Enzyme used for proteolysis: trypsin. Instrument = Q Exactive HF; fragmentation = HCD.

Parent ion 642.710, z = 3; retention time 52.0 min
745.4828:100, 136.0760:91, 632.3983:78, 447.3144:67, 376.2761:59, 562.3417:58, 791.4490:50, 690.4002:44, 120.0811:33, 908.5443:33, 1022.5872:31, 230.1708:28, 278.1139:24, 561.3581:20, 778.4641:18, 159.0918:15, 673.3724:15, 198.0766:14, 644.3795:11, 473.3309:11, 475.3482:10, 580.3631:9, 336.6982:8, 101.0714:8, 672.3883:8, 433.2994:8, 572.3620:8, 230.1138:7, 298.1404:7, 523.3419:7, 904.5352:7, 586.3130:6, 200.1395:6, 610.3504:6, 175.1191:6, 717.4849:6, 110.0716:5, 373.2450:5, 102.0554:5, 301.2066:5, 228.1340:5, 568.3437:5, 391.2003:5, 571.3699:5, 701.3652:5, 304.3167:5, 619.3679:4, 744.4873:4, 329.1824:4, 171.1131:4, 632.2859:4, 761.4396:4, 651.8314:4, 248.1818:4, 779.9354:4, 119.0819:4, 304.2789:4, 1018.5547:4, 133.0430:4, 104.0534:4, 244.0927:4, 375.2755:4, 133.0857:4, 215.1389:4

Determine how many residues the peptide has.
Number of residues: 13.

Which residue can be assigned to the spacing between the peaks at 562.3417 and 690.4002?
Gap 128.0585: glutamine (Q), residue mass 128.0586.

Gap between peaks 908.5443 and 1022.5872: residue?
gap=114.0429; residue=asparagine (N); residue mass=114.0429

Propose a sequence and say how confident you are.
[+229.1629]-AFLALYNLTQDAK[+229.1629]
Confidence in the match: 99%

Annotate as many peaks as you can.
[(101.0714, "imm. Q"), (120.0811, "imm. F"), (136.0760, "imm. Y"), (200.1395, "int. NL-CO"), (215.1389, "int. LT"), (228.1340, "int. NL"), (230.1138, "int. TQ"), (230.1708, "cleaved tag"), (244.0927, "int. QD"), (278.1139, "int. YN"), (301.2066, "b1+"), (329.1824, "int. NLT"), (336.6982, "y4-H2O++"), (376.2761, "y1+"), (391.2003, "int. LYN"), (447.3144, "y2+"), (561.3581, "b3+"), (562.3417, "y3+"), (632.3983, "b4+"), (672.3883, "y4-H2O+"), (673.3724, "y4-NH3+"), (690.4002, "y4+"), (717.4849, "a5+"), (745.4828, "b5+"), (791.4490, "y5+"), (904.5352, "y6+"), (908.5443, "b6+"), (1022.5872, "b7+")]

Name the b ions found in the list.
b1, b3, b4, b5, b6 and b7.

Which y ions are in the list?
y1, y2, y3, y4, y5 and y6.

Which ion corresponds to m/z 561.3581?
The ion at m/z 561.3581 is b3+, corresponding to the first 3 residues (AFL), charge 1+.

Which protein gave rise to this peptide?
Glutathione S-transferase LANCL1 (Lancl1, Q9QX69), residues 331 to 343.